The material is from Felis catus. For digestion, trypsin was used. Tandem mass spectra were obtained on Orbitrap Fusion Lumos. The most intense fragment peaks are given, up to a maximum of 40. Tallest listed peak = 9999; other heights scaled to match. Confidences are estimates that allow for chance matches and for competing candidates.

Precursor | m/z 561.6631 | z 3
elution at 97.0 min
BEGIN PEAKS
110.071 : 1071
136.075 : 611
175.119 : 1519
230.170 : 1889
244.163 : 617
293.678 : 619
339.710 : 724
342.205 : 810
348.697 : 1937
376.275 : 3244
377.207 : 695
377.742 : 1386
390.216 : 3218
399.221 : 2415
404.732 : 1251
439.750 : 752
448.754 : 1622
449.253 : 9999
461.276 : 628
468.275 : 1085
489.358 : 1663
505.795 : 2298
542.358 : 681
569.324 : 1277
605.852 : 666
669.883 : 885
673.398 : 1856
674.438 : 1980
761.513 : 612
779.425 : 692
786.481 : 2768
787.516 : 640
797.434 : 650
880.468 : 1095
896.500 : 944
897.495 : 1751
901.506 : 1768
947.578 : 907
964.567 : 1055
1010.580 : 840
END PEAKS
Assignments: 175.119 = y_1 | 230.170 = whole tag | 293.678 = b_3++ | 342.205 = b_4++ | 449.253 = b_6++ | 505.795 = b_7++ | 569.324 = b_3-NH3 | 605.852 = b_9++ | 669.883 = b_10++ | 673.398 = y_6 | 786.481 = y_7 | 880.468 = b_6-NH3 | 897.495 = b_6 | 901.506 = y_8 | 1010.580 = b_7
ID: [TMT6plex]-REAPVDLLSQIGR
P(correct): 99%
PTMs: a TMT 6/10/11-plex tag on the N-terminus | Calculated monoisotopic mass: 1681.9678 Da | Share of listed intensity explained: 49% | Taxon: Felis catus | Residues the ladder does not order: R1-A3, L8-S9, I11-G12